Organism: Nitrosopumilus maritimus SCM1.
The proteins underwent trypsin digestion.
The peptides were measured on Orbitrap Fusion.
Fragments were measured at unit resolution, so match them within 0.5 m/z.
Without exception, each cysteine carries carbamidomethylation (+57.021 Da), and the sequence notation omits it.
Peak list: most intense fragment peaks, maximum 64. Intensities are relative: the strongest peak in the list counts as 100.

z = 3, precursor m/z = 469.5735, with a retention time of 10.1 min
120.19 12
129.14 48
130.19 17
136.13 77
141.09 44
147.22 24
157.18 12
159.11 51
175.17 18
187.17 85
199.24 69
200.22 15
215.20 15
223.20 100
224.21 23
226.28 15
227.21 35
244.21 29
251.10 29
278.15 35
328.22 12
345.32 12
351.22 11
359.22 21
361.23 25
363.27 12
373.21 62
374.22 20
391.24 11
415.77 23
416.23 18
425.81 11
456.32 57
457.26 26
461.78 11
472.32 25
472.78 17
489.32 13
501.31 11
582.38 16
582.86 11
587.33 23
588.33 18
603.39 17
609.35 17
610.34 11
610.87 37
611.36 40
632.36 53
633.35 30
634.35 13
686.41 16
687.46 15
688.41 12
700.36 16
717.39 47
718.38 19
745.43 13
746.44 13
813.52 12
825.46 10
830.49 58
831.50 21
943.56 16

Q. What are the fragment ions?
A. 136.13 imm. Y | 157.18 y1-H2O | 159.11 a2 | 175.17 y1 | 187.17 b2 | 244.21 b3 | 359.22 y6++ | 361.23 y3 | 415.77 y7++ | 472.32 y8++ or y4-NH3 | 489.32 y4 | 582.38 y10++ | 603.39 y5 | 610.87 y11++ | 700.36 y6-NH3 | 717.39 y6 | 718.38 y6 M+1 | 830.49 y7 | 831.50 y7 M+1 | 943.56 y8

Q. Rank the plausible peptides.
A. GEGGYLLNNKGER
Confidence: confident, 99%

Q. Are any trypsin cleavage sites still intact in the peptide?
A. Yes: after K10 (1 in all).

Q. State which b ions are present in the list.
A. b2 and b3.

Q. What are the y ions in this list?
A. y1, y3, y4, y5, y6, y7, y8, y10 and y11.

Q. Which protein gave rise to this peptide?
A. succinate dehydrogenase (Nmar_0258, A9A326), residues 253 to 265.